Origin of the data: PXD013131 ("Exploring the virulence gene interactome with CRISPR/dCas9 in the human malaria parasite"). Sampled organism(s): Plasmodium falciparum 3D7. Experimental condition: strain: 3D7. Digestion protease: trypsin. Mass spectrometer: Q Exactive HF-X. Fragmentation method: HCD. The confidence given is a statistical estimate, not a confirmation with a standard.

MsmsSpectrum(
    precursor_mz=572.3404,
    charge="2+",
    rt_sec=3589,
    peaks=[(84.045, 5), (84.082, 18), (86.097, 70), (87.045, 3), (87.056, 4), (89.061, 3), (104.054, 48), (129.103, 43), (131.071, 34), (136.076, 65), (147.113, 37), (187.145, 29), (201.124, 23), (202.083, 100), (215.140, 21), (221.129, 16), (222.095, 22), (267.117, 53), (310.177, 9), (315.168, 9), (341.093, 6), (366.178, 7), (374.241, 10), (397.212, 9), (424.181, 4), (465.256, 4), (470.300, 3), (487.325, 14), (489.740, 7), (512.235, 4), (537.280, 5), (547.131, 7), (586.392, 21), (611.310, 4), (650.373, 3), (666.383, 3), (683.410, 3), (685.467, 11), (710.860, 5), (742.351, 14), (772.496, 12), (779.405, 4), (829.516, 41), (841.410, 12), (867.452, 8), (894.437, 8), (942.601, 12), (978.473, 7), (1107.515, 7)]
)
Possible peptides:
1. SNLGSVVLNLK	confident
Mods: none | Chemical formula: C50H90N14O16 | Monoisotopic mass: 1142.6659 Da | Intensity explained: 48% | Cleavages seen: 8 of 10 | From protein: RNA helicase (PF3D7_0917600, Q8I2X7) | Protein positions: 531-541 | Precursor neutral mass: 1142.666 Da
Labelled peaks:
- 84.082: imm K-NH3
- 86.097: imm L/I
- 87.056: imm N
- 129.103: y1-H2O
- 147.113: y1
- 202.083: b2
- 315.168: b3
- 374.241: y3
- 470.300: y4-NH3
- 487.325: y4
- 586.392: y5
- 685.467: y6
- 772.496: y7
- 829.516: y8
- 867.452: b9-NH3
- 942.601: y9
Probable second peptide in the scan: MYTIVEHVMVDSYK, charge 3, m/z 572.28; its peaks: y2 310.177, y3 397.212, y4 512.235, y6 742.351, y7 841.410, y8 978.473, y9 1107.515